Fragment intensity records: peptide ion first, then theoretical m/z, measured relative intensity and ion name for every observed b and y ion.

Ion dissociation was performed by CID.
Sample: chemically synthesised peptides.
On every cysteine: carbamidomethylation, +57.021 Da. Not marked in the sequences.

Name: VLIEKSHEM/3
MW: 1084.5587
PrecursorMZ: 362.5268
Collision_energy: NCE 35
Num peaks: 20
150.058 1 y1+
213.160 12 b2+
252.100 1 y4++
279.101 3 y2+
292.194 1 b5++
316.147 1 y5++
326.244 1 b3+
335.710 1 b6++
380.668 2 y6++
404.240 1 b7++
416.160 1 y3+
437.210 100 y7++
455.286 1 b4+
468.761 2 b8++
493.752 39 y8++
503.192 1 y4+
583.381 1 b5+
631.287 1 y5+
760.329 1 y6+
807.472 1 b7+

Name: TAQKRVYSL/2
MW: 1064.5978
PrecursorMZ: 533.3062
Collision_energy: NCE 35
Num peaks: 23
173.092 23 b2+
215.126 1 b4++
219.134 21 y2+
293.177 2 b5++
301.151 9 b3+
319.187 1 y5++
342.711 3 b6++
382.197 24 y3+
383.235 7 y6++
424.243 100 b7++
429.246 14 b4+
447.264 90 y7++
467.759 82 b8++
481.266 6 y4+
482.782 60 y8++
585.347 22 b5+
637.367 70 y5+
684.415 42 b6+
765.462 75 y6+
847.478 37 b7+
893.520 43 y7+
934.510 4 b8+
964.557 1 y8+

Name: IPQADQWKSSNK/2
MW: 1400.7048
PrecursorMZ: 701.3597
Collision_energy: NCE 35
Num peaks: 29
211.144 1 b2+
261.156 2 y2+
339.203 2 b3+
348.188 3 y3+
375.201 1 y6++
410.240 4 b4+
435.220 9 y4+
439.230 1 y7++
484.253 1 b8++
496.743 1 y8++
525.267 14 b5+
532.262 2 y9++
563.315 6 y5+
571.285 3 b10++
596.291 12 y10++
628.307 8 b11++
644.818 100 y11++
653.325 5 b6+
749.394 5 y6+
839.405 4 b7+
877.453 10 y7+
967.500 8 b8+
992.480 8 y8+
1054.532 2 b9+
1063.517 13 y9+
1141.564 2 b10+
1191.575 7 y10+
1255.607 2 b11+
1288.628 1 y11+

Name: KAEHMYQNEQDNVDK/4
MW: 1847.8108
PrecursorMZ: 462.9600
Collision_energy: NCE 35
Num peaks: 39
147.113 3 y1+
156.085 1 b4+++
181.108 1 y3++
200.139 1 b2+
233.624 1 b4++
238.129 2 y4++
254.120 1 b6+++
262.140 11 y2+
295.643 5 y5++
296.806 1 b7+++
299.144 1 b5++
329.182 2 b3+
359.672 16 y6++
361.208 13 y3+
377.834 100 b9+++
380.676 3 b6++
420.521 54 b10+++
424.193 13 y7++
444.705 26 b7++
466.241 1 b4+
475.251 14 y4+
481.215 1 y8++
496.877 6 b12+++
501.727 78 b8++
507.553 1 y12+++
529.900 10 b13+++
550.567 1 y13+++
566.248 52 b9++
568.242 4 b14+++
574.246 2 y14+++
590.278 61 y5+
597.281 1 b5+
630.277 10 b10++
687.791 3 b11++
718.337 42 y6+
744.812 5 b12++
760.345 1 b6+
847.379 1 y7+
888.403 1 b7+

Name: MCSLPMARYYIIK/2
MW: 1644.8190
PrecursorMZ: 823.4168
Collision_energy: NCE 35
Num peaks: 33
260.197 7 y2+
292.078 9 b2+
373.281 5 y3+
379.110 12 b3+
428.258 1 y6++
474.217 8 b8++
492.194 3 b4+
529.297 1 y8++
536.344 4 y4+
555.748 5 b9++
577.823 8 y9++
589.247 1 b5+
634.365 6 y10++
637.280 14 b10++
677.881 6 y11++
693.822 9 b11++
699.408 4 y5+
720.288 1 b6+
750.364 4 b12++
757.897 13 y12++
791.325 18 b7+
855.509 7 y6+
926.546 6 y7+
947.426 7 b8+
1057.586 6 y8+
1110.489 7 b9+
1154.639 100 y9+
1267.723 5 y10+
1273.553 21 b10+
1354.755 15 y11+
1386.637 58 b11+
1499.721 35 b12+
1514.786 1 y12+

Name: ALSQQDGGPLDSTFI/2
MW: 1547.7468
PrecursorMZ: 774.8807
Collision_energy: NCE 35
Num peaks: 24
272.160 1 b3+
279.170 9 y2+
380.218 1 y3+
400.219 1 b4+
467.250 6 y4+
528.278 12 b5+
582.277 9 y5+
643.305 15 b6+
695.361 6 y6+
700.326 100 b7+
757.348 57 b8+
792.414 14 y7+
849.435 7 y8+
854.400 2 b9+
906.457 11 y9+
967.484 24 b10+
1021.484 10 y10+
1082.511 18 b11+
1149.542 8 y11+
1169.543 3 b12+
1270.591 20 b13+
1277.601 4 y12+
1364.633 1 y13+
1417.659 3 b14+

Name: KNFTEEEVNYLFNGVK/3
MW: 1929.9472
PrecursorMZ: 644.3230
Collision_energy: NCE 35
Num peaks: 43
209.126 1 y4++
243.145 3 b2+
246.134 2 b4++
246.181 2 y2+
303.203 5 y3+
310.656 1 b5++
339.203 3 y6++
375.177 2 b6++
390.214 3 b3+
417.246 13 y4+
420.734 11 y7++
439.698 9 b7++
477.756 22 y8++
489.232 19 b8++
491.261 4 b4+
527.290 12 y9++
546.254 26 b9++
564.314 100 y5+
620.304 17 b5+
627.786 69 b10++
656.333 2 y11++
677.398 84 y6+
684.328 41 b11++
749.346 14 b6+
757.862 16 b12++
771.378 4 y13++
814.883 7 b13++
840.461 39 y7+
843.394 10 b14++
844.912 6 y14++
878.389 39 b7+
892.928 42 b15++
901.933 4 y15++
954.504 41 y8+
977.457 21 b8+
1053.573 3 y9+
1091.500 9 b9+
1182.615 1 y10+
1254.564 3 b10+
1311.658 1 y11+
1367.648 1 b11+
1514.716 1 b12+
1541.748 1 y13+

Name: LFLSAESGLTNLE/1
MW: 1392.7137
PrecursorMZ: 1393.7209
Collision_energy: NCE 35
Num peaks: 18
461.276 1 b4+
476.235 1 y4+
532.313 1 b5+
589.319 1 y5+
646.341 2 y6+
661.356 3 b6+
733.373 8 y7+
748.388 3 b7+
805.409 8 b8+
862.415 6 y8+
918.493 16 b9+
933.452 4 y9+
1019.541 12 b10+
1020.484 7 y10+
1133.568 27 y11+
1133.584 27 b11+
1246.668 100 b12+
1280.637 1 y12+

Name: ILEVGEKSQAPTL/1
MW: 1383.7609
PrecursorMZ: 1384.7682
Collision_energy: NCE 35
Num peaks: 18
401.239 1 y4+
455.286 1 b4+
512.308 2 b5+
529.298 1 y5+
616.330 1 y6+
641.350 9 b6+
744.425 7 y7+
769.445 9 b7+
856.477 10 b8+
873.468 4 y8+
930.489 8 y9+
984.536 22 b9+
1029.557 10 y10+
1055.573 100 b10+
1152.626 2 b11+
1158.600 6 y11+
1253.674 7 b12+
1271.684 3 y12+

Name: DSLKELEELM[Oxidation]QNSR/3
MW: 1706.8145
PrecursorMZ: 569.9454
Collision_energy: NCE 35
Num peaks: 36
175.119 6 y1+
188.601 1 y3++
203.066 5 b2+
222.626 1 b4++
252.630 5 y4++
262.151 14 y2+
287.148 1 b5++
316.150 4 b3+
326.148 30 y5++
376.194 35 y3+
382.690 47 y6++
408.211 8 b7++
444.245 6 b4+
447.211 14 y7++
472.732 31 b8++
504.252 98 y4+
511.732 31 y8++
529.274 44 b9++
573.288 1 b5+
602.792 54 b10++
632.796 4 y10++
651.288 100 y5+
666.821 22 b11++
686.372 27 b6+
696.843 11 y11++
723.843 12 b12++
753.385 23 y12++
764.372 15 y6+
767.359 17 b13++
815.415 30 b7+
893.415 7 y7+
944.457 71 b8+
1022.457 1 y8+
1057.541 18 b9+
1204.577 5 b10+
1264.584 1 y10+